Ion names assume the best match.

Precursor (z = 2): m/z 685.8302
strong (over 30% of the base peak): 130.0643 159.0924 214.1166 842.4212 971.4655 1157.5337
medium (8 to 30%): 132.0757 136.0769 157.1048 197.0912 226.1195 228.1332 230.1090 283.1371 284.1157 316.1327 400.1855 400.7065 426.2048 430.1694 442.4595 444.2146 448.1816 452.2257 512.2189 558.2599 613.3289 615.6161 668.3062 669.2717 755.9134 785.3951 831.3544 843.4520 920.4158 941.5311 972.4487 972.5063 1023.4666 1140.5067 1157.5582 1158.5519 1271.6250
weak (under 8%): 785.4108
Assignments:
452.2257	y3
785.3951	y6
842.4212	y7
971.4655	y8
1157.5337	y9
1271.6250	y10
214.1166	b2
400.1855	b3
157.1048	y1-H2O
1140.5067	y9-NH3
197.0912	b2-NH3
512.2189	b4-NH3
668.3062	b6-NH3
228.1332	internal GVA
316.1327	internal WE
430.1694	internal NWE
136.0769	imm(Y)
159.0924	imm(W)
1158.5519	y9 13C
Likeliest peptide: VNWEGVAYYNR, 0.99
PTMs: none
Formula: C63H87N17O18
Theoretical neutral mass: 1369.6415 Da
Matched intensity: 64%
Bonds covered: 6 of 10
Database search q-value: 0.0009
Residues whose order the peaks leave open: V6-Y8, Y9-R11

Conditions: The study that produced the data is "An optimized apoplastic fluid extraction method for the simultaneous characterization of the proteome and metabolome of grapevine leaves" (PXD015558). Organism(s): Vitis vinifera. Sample details: material: leaf apoplastic fluid; extract: apoplastic proteins, methanol/ammonium acetate precipitated, in-gel trypsin digest. Enzymatic digestion was performed using trypsin. The instrument in this experiment was TripleTOF 6600.